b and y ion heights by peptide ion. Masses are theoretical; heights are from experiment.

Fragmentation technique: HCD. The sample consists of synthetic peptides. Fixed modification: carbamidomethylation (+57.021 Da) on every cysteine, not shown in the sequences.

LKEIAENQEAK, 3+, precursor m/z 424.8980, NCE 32
147.113 : 60 = y1;
218.150 : 100 = y2;
238.129 : 4 = y4^2;
242.186 : 39 = b2;
347.193 : 35 = y3;
371.229 : 65 = b3;
475.251 : 37 = y4;
484.313 : 34 = b4;
555.350 : 36 = b5;
580.301 : 9 = y10^2;
589.294 : 96 = y5;
684.393 : 11 = b6;
718.337 : 36 = y6;
789.374 : 16 = y7;
798.436 : 4 = b7;
902.458 : 8 = y8;
1031.500 : 6 = y9

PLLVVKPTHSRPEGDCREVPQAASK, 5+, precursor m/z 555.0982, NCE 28
147.113 : 14 = y1;
211.144 : 51 = b2;
234.145 : 12 = y2;
324.228 : 21 = b3;
423.297 : 19 = b4;
522.365 : 12 = b5;
542.970 : 31 = b15^3;
573.290 : 100 = y10^2;
596.288 : 7 = y16^3;
641.974 : 11 = y17^3;
675.657 : 7 = y18^3;
708.008 : 89 = y19^3;
750.706 : 19 = y20^3;
783.729 : 25 = y21^3;
816.752 : 7 = y22^3

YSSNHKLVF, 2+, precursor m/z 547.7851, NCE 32
166.086 : 100 = y1;
251.103 : 52 = b2;
265.155 : 56 = y2;
322.200 : 5 = y5^2;
359.169 : 6 = b6^2;
415.711 : 56 = b7^2;
422.737 : 32 = y7^2;
465.246 : 73 = b8^2;
466.253 : 54 = y8^2;
506.334 : 16 = y4;
589.237 : 17 = b5;
643.393 : 16 = y5;
717.331 : 52 = b6;
757.436 : 7 = y6;
830.416 : 85 = b7;
844.468 : 23 = y7;
929.484 : 30 = b8;
931.500 : 29 = y8

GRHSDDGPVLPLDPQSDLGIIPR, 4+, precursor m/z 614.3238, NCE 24
175.119 : 3 = y1;
249.674 : 1 = y4^2;
272.172 : 28 = y2;
277.128 : 1 = b5^2;
278.184 : 1 = y5^2;
334.726 : 6 = y6^2;
351.189 : 1 = b3;
363.152 : 2 = b7^2;
377.856 : 1 = b11^3;
385.256 : 29 = y3;
411.678 : 9 = b8^2;
435.756 : 2 = y8^2;
438.221 : 1 = b4;
453.893 : 1 = b13^3;
461.212 : 52 = b9^2;
486.244 : 5 = b14^3;
498.340 : 17 = y4;
517.754 : 96 = b10^2;
528.930 : 6 = b15^3;
548.311 : 83 = y10^2;
555.361 : 100 = y5;
557.941 : 6 = b16^3;
566.281 : 9 = b11^2;
596.283 : 13 = b17^3;
605.825 : 53 = y11^2;
622.823 : 15 = b12^2;
633.978 : 2 = b18^3;
652.985 : 3 = b19^3;
668.275 : 3 = b6;
668.445 : 16 = y6;
680.336 : 89 = b13^2;
710.893 : 16 = y13^2;
725.296 : 3 = b7;
728.863 : 5 = b14^2;
747.722 : 2 = y21^3;
767.435 : 4 = y14^2;
783.472 : 10 = y7;
792.892 : 9 = b15^2;
836.408 : 3 = b16^2;
870.504 : 25 = y8;
893.921 : 24 = b17^2;
921.417 : 8 = b9;
978.974 : 9 = b19^2;
998.563 : 2 = y9;
1034.501 : 21 = b10;
1035.516 : 15 = b20^2;
1359.665 : 2 = b13

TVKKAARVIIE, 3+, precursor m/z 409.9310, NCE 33
148.060 : 83 = y1;
201.123 : 14 = b2;
261.145 : 8 = y2;
264.679 : 1 = b5^2;
329.218 : 1 = b3;
378.248 : 25 = b7^2;
427.782 : 41 = b8^2;
450.287 : 1 = y8^2;
457.313 : 2 = b4;
484.324 : 100 = b9^2;
514.335 : 3 = y9^2;
540.866 : 13 = b10^2;
563.869 : 1 = y10^2;
599.388 : 1 = b6;
629.398 : 1 = y5;
700.435 : 1 = y6;
755.489 : 2 = b7;
771.472 : 4 = y7;
854.557 : 5 = b8;
899.567 : 3 = y8;
967.641 : 8 = b9

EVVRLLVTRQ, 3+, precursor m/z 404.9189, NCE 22
147.076 : 1 = y1;
202.616 : 1 = y3^2;
229.118 : 1 = b2;
252.150 : 5 = y4^2;
299.190 : 1 = b5^2;
303.178 : 2 = y2;
308.692 : 1 = y5^2;
355.732 : 1 = b6^2;
404.225 : 41 = y3;
443.285 : 18 = y7^2;
492.819 : 33 = y8^2;
503.294 : 100 = y4;
533.840 : 1 = b9^2;
542.353 : 4 = y9^2;
597.372 : 2 = b5;
616.378 : 7 = y5;
710.456 : 2 = b6;
729.462 : 1 = y6

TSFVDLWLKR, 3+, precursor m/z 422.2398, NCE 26
175.119 : 31 = y1;
189.087 : 40 = b2;
303.214 : 24 = y2;
358.234 : 32 = y5^2;
415.748 : 36 = y6^2;
416.298 : 47 = y3;
465.282 : 78 = y7^2;
538.816 : 100 = y8^2;
582.332 : 68 = y9^2;
602.377 : 51 = y4;
715.461 : 25 = y5;
830.488 : 89 = y6;
929.557 : 13 = y7

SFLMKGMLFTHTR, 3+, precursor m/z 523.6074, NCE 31
175.119 : 10 = y1;
207.116 : 100 = y3^2;
235.108 : 38 = b2;
257.640 : 11 = y4^2;
276.167 : 10 = y2;
331.174 : 9 = y5^2;
348.192 : 15 = b3;
387.716 : 5 = y6^2;
413.226 : 26 = y3;
453.237 : 1 = y7^2;
479.232 : 2 = b4;
481.747 : 12 = y8^2;
514.273 : 53 = y4;
545.795 : 51 = y9^2;
607.327 : 2 = b5;
611.315 : 34 = y10^2;
661.342 : 34 = y5;
664.349 : 5 = b6;
667.857 : 44 = y11^2;
741.391 : 4 = y12^2;
774.426 : 15 = y6;
795.389 : 12 = b7;
905.466 : 5 = y7;
908.473 : 9 = b8;
962.488 : 27 = y8;
1055.542 : 2 = b9;
1090.583 : 5 = y9

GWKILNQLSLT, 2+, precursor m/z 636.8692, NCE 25
120.066 : 41 = y1;
233.150 : 100 = y2;
244.108 : 53 = b2;
320.182 : 25 = y3;
372.203 : 25 = b3;
420.740 : 20 = b7^2;
433.266 : 27 = y4;
477.282 : 15 = b8^2;
485.287 : 63 = b4;
520.798 : 36 = b9^2;
561.324 : 19 = y5;
577.340 : 13 = b10^2;
598.371 : 75 = b5;
675.367 : 20 = y6;
712.414 : 28 = b6;
788.451 : 19 = y7;
840.473 : 56 = b7;
901.535 : 22 = y8;
953.557 : 58 = b8;
1029.630 : 39 = y9;
1040.589 : 81 = b9;
1153.673 : 18 = b10

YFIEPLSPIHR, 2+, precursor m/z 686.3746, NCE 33
175.119 : 9 = y1;
305.177 : 1 = y5^2;
311.139 : 58 = b2;
312.178 : 2 = y2;
410.245 : 14 = y7^2;
424.223 : 9 = b3;
474.767 : 1 = y8^2;
522.315 : 13 = y4;
531.309 : 1 = y9^2;
553.266 : 3 = b4;
609.347 : 13 = y5;
650.318 : 1 = b5;
722.431 : 7 = y6;
819.484 : 100 = y7;
948.526 : 28 = y8;
1061.610 : 21 = y9;
1208.679 : 1 = y10

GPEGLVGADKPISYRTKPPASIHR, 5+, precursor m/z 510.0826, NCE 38
155.081 : 29 = b2;
175.119 : 24 = y1;
195.115 : 1 = y5^3;
256.651 : 1 = y4^2;
284.124 : 11 = b3;
312.178 : 11 = y2;
340.696 : 7 = y6^2;
341.146 : 3 = b4;
389.222 : 21 = y7^2;
425.262 : 7 = y3;
454.230 : 4 = b5;
512.294 : 22 = y4;
541.642 : 15 = y14^3;
583.331 : 14 = y5;
584.341 : 12 = y15^3;
622.683 : 3 = y16^3;
646.362 : 3 = y17^3;
663.375 : 5 = y11^2;
665.369 : 25 = y18^3;
680.384 : 24 = y6;
698.392 : 13 = y19^3;
706.891 : 20 = y12^2;
763.434 : 15 = y13^2;
777.437 : 15 = y7;
811.960 : 100 = y14^2;
830.459 : 2 = y23^3;
876.007 : 7 = y15^2;
905.532 : 2 = y8;
933.521 : 6 = y16^2;
934.007 : 4 = b18^2;
997.550 : 4 = y18^2;
1006.579 : 3 = y9

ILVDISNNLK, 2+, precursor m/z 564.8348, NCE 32
147.113 : 7 = y1;
227.175 : 80 = b2;
260.197 : 4 = y2;
326.244 : 3 = b3;
344.703 : 2 = y6^2;
374.240 : 7 = y3;
441.271 : 8 = b4;
451.751 : 3 = y8^2;
488.283 : 8 = y4;
508.293 : 1 = y9^2;
554.355 : 1 = b5;
575.315 : 30 = y5;
688.399 : 27 = y6;
803.426 : 62 = y7;
869.473 : 1 = b8;
902.494 : 100 = y8;
1015.578 : 16 = y9

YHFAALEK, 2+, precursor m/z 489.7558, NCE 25
147.113 : 16 = y1;
276.155 : 9 = y2;
301.130 : 83 = b2;
389.239 : 4 = y3;
408.224 : 69 = y7^2;
448.198 : 15 = b3;
460.277 : 6 = y4;
519.235 : 4 = b4;
531.314 : 19 = y5;
590.272 : 9 = b5;
678.382 : 100 = y6;
703.356 : 13 = b6;
815.441 : 3 = y7;
832.399 : 13 = b7

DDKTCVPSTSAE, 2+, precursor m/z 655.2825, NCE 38
148.060 : 100 = y1;
219.098 : 62 = y2;
231.061 : 6 = b2;
306.130 : 10 = y3;
359.156 : 19 = b3;
360.155 : 4 = b6^2;
407.177 : 10 = y4;
408.681 : 3 = b7^2;
452.197 : 2 = b8^2;
460.204 : 21 = b4;
494.209 : 5 = y5;
591.262 : 40 = y6;
620.234 : 29 = b5;
690.330 : 1 = y7;
719.303 : 69 = b6;
816.356 : 1 = b7;
903.388 : 6 = b8;
1091.467 : 1 = b10